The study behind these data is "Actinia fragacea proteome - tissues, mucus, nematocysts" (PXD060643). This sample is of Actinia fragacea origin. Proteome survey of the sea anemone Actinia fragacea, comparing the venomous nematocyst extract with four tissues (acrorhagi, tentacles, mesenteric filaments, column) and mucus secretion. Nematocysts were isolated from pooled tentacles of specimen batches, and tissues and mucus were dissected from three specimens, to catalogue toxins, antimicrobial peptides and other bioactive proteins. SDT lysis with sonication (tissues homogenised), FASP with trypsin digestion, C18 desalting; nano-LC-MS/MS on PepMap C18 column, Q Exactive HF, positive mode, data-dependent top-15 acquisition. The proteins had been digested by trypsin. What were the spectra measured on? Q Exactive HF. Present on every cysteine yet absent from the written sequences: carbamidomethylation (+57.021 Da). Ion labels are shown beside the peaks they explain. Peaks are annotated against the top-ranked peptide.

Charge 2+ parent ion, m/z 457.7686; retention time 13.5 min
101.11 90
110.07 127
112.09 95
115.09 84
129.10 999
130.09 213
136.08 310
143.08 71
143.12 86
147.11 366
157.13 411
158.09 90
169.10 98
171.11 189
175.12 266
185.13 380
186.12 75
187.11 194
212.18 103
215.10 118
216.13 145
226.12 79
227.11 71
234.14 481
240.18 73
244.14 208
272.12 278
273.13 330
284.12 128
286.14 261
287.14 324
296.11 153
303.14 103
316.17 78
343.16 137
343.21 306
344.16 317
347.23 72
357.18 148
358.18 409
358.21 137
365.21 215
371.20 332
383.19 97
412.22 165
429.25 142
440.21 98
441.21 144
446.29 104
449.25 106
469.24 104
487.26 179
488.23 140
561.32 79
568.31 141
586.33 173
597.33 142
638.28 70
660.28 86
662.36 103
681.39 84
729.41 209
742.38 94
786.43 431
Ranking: no reliable match